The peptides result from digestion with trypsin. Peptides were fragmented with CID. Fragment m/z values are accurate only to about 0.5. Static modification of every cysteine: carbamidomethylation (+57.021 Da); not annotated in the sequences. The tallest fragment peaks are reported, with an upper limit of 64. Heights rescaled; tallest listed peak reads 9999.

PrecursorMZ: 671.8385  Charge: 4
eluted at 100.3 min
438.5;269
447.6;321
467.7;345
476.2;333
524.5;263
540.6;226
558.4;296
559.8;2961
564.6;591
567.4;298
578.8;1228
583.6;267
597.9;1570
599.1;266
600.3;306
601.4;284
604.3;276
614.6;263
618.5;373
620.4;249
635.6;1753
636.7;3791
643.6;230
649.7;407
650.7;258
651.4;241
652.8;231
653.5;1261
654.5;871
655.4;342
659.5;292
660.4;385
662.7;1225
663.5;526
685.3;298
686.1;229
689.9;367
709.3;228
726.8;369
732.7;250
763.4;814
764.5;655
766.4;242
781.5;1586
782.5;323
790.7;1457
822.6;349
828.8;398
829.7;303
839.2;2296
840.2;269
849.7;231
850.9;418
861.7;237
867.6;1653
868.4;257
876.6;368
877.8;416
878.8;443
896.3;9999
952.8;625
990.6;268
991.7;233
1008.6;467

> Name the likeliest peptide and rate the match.
QFLTQYLGGPPLYTEEHGHPMLR
Chance of being right: 99%

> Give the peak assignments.
y14³⁺ (559.8) | y15³⁺ (578.8) | y16³⁺ (597.9) | b5 (618.5) | y17³⁺ or y5-H2O (635.6) | y5 (653.5) | b6-H2O (763.4) | b6 (781.5) | b6 isotope (782.5) | y13²⁺ or b14²⁺ (790.7) | y14²⁺ (839.2) | y15²⁺ (867.6) | y16²⁺ (896.3) | b9 (1008.6)

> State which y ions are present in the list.
y5, y14, y15 and y16.

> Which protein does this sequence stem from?
Group 2 truncated hemoglobin YjbI (yjbI, O31607), residues 51 to 73.

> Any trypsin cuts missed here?
Missed cleavages: none.